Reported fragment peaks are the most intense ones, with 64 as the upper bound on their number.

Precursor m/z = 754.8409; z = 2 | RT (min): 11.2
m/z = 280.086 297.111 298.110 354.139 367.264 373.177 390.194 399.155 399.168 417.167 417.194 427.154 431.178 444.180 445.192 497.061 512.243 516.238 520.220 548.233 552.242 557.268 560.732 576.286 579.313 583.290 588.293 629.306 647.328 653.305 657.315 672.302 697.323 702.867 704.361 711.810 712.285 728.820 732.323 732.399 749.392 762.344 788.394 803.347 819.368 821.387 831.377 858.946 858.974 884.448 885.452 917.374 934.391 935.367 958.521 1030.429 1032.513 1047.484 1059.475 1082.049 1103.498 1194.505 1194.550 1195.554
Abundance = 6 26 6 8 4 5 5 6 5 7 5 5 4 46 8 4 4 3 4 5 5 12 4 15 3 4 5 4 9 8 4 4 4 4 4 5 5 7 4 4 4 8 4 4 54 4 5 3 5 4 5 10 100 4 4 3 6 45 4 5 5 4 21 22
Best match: E[Carbamidomethyl]QFLDGDAWTNR
Est. probability: 35%
Other possibilities: [Carbamidomethyl]-EQFLDGDAWTNR [25%]; anything else [40%]
Precursor neutral mass: 1507.667 Da
Interpreted peaks (top candidate):
373.18	y3-NH3
444.18	b3-H2O
557.27	b4-H2O
576.29	y4
629.31	y5-H2O
647.33	y5
653.31	y11-NH3++
672.30	b5-H2O
762.34	y6
819.37	y7
917.37	y8-NH3
934.39	y8
1047.48	y9
1194.55	y10
1195.55	y10 isotope

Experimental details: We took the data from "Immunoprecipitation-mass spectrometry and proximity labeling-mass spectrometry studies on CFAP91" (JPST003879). The sample derives from Mus musculus. Sample details: method: nanoLC-MS/MS, timsTOF Pro. Digested with trypsin.